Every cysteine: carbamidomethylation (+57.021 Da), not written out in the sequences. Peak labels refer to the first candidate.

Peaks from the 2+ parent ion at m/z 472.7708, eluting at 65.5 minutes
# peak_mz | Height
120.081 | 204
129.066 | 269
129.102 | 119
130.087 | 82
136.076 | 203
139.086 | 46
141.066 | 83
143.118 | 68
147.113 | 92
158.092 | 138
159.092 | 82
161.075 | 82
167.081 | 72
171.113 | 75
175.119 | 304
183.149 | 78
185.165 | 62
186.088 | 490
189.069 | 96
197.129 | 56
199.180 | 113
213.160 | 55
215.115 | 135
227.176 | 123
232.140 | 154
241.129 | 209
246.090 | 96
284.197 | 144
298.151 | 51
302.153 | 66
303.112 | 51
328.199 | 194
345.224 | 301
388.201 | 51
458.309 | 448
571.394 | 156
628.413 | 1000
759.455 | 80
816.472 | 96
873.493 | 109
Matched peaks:
- 175.12: y1 +R
- 232.14: y2 +G
- 345.22: y3 +L
- 458.31: y4 +I
- 571.39: y5 +L
- 628.41: y6 +G
- 759.46: y7 +M
- 816.47: y8 +G
- 873.49: y9 +G
- 129.07: b2 +AG
- 186.09: b3 +G
- 215.12: y2-NH3
- 328.20: y3-NH3
- 158.09: a3
- 143.12: internal GL-CO
- 161.08: internal GM-CO
- 171.11: internal GL
- 189.07: internal GM
- 199.18: internal LI-CO
- 227.18: internal LI
- 246.09: internal GGM
- 284.20: internal GLI
- 302.15: internal MGL
- 303.11: internal GGMG
Possible peptides:
#1 AGGMGLILGR 99%
Chemical formula: C40H73N13O11S; Calculated monoisotopic mass: 943.5273 Da; Precursor mass error: -0.3 ppm; Backbone bonds with an ion: 9 of 9; Species: Proteus mirabilis; Precursor neutral mass: 943.527 Da; Residues the ladder does not order: none

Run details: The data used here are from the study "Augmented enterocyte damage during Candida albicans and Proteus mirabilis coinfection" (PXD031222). The study covers Candida albicans and Proteus mirabilis HI4320. Protein cleavage by trypsin. What were the spectra measured on? Q Exactive HF.